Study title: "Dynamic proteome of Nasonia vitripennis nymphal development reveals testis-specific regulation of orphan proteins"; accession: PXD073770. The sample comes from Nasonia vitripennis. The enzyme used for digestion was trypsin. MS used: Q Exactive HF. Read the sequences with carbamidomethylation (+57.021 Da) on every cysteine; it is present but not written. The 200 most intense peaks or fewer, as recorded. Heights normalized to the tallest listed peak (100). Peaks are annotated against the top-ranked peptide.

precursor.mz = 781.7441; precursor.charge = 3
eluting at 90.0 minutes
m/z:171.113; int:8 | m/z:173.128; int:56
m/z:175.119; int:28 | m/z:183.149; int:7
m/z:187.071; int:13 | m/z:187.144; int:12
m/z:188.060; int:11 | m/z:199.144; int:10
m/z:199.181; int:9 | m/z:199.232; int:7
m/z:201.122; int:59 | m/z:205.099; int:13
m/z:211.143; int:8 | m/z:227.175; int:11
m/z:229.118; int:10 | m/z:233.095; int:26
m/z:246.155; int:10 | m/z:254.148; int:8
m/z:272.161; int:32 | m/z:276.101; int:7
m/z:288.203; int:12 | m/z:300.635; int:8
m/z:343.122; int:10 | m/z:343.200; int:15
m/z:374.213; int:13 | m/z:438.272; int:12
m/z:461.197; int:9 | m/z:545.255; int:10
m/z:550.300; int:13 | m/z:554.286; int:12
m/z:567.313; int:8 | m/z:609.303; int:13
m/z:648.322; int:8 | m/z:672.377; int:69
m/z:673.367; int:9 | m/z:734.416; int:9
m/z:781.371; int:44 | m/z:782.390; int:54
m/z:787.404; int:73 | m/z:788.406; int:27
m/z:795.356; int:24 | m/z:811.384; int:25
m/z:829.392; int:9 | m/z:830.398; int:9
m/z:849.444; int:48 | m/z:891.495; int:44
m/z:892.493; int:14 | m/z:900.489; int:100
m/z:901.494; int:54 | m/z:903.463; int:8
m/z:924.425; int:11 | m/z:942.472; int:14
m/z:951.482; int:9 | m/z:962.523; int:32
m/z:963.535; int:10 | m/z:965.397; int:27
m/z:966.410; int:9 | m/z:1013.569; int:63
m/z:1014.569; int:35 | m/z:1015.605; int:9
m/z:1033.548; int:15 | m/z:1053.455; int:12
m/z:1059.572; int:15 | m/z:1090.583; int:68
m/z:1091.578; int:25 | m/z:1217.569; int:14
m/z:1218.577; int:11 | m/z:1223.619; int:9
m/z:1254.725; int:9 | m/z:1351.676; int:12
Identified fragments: 175.119: y1 +R; 246.155: y2 +A; 374.213: y3 +Q; 672.377: y6 +GQI; 787.404: y7 +D; 900.489: y8 +L; 1013.569: y9 +I; 1254.725: y11 +QL; 201.122: b2 +TV; 272.161: b3 +A; 343.200: b4 +A; 829.392: b8; 942.472: b9 +L; 1217.569: b11 +M[+15.9949]Q; 254.148: b3-H2O; 438.272: b5-H2O; 567.313: b6-H2O; 811.384: b8-H2O; 173.128: a2; 171.113: int. VA; 199.181: int. LI-CO; 227.175: int. LI; 229.118: int. LD; 276.101: int. M[+15.9949]Q; 788.406: y7 iso1; 830.398: b8 iso1; 901.494: y8 iso1; 1014.569: y9 iso1; 1218.577: b11 iso1
Ranked matches:
1. TVAALEDELM[+15.9949]QLILDGQIQAR [very high]
PTMs: oxidation on M10 | Calculated mass: 2342.2152 Da | Explained intensity: 53% | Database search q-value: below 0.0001 | Protein's organism: Nasonia vitripennis | Precursor neutral mass: 2342.210 Da
Another precursor seems to contribute: DASSLGAIDAIFDLR, 2+, precursor 782.40. Ions: 187.071: b2; 288.203: y2; 550.300: y4; 734.416: y6; 849.444: y7; 962.523: y8; 1090.583: y10